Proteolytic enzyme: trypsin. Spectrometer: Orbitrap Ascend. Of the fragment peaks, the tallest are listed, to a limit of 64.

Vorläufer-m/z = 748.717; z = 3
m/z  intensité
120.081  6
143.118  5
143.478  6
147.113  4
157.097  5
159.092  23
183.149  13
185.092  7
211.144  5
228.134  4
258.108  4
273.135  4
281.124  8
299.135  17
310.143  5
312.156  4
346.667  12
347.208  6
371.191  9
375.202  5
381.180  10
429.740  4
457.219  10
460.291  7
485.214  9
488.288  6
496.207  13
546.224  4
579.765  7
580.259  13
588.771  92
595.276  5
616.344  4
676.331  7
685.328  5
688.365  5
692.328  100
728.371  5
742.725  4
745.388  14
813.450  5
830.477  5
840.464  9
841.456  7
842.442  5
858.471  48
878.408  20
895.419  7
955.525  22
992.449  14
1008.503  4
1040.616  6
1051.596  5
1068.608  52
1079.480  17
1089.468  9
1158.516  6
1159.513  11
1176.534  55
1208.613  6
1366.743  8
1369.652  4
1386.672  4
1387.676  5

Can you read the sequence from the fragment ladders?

Precursor m/z 748.717 at 3+ works out to 2243.129 Da neutral mass.

y-ion ladder, read starting at the C-terminus, from H2O plus a proton (19.018):
y1 147.113: +128.095 = K
y2 310.143: +163.030 = M(+31.99)
y3 381.180: +71.037 = A
y4 496.207: +115.027 = D
y5 595.276: +99.069 = V
y6 692.328: +97.052 = P
y7 878.408: +186.080 = W
y8 992.449: +114.041 = N
y9 1079.480: +87.031 = S
y10 1176.534: +97.054 = P
y12 1386.672: +210.138 = a gap consistent with L/I + P
The whole peptide (MH+) lies 857.46 above the last y ion, matching an unread stretch

The b series is read from the N-terminus and starts from a proton (1.007):
b? 228.134: +227.127 = a gap consistent with A + R, or L/I + N, or Q + V
b? 375.202: +147.068 = F
b? 488.288: +113.086 = L/I
b? 616.344: +128.056 = Q
b? 745.388: +129.044 = E
b? 858.471: +113.083 = L/I
b? 955.525: +97.054 = P
b? 1068.608: +113.083 = L/I
b? 1366.743: +298.135 = an unread stretch

Putting the steps together: [227.127 Da]FLQELPLPSNWPVDAM[Dioxidation]K. This is not a full sequence. I and L are not distinguished.

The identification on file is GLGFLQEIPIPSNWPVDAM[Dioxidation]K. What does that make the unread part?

227.127 Da is GLG, whose residues add up to 227.127.
Calculated mass 2243.130 Da; observed 2243.129 Da.

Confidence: strong
Labelled peaks: 692.328 -> y(6) | 588.771 -> y(10)²⁺ | 1176.534 -> y(10) | 1068.608 -> b(10) | 858.471 -> b(8) | 159.092 -> immonium W | 955.525 -> b(9) | 878.408 -> y(7) | 299.135 -> internal PSN | 1079.480 -> y(9) | 745.388 -> b(7) | 992.449 -> y(8) | 496.207 -> y(4) | 183.149 -> internal IP-CO | 580.259 -> y(10)-NH3²⁺ | 346.667 -> y(6)²⁺ | 1159.513 -> y(10)-NH3 | 381.180 -> y(3) | 485.214 -> internal PSNW | 840.464 -> b(8)-H2O | 371.191 -> internal LQE | 281.124 -> internal PSN-H2O | 1366.743 -> b(13) | 185.092 -> internal PS | 460.291 -> a(5) | 579.765 -> y(10)-H2O²⁺ | 347.208 -> a(4) | 120.081 -> immonium F | 488.288 -> b(5) | 1040.616 -> a(10) | 1158.516 -> y(10)-H2O | 595.276 -> y(5) | 1387.676 -> y(12) 13C | 310.143 -> y(2) | 375.202 -> b(4) | 830.477 -> a(8) | 685.328 -> y(12)-NH3²⁺ | 211.144 -> internal IP | 143.118 -> a(2) | 157.097 -> internal PS-CO | 147.113 -> y(1) | 258.108 -> internal QE | 546.224 -> internal PVDAM[Dioxidation] | 1369.652 -> y(12)-NH3 | 1386.672 -> y(12) | 228.134 -> b(3) | 312.156 -> internal PVD | 616.344 -> b(6)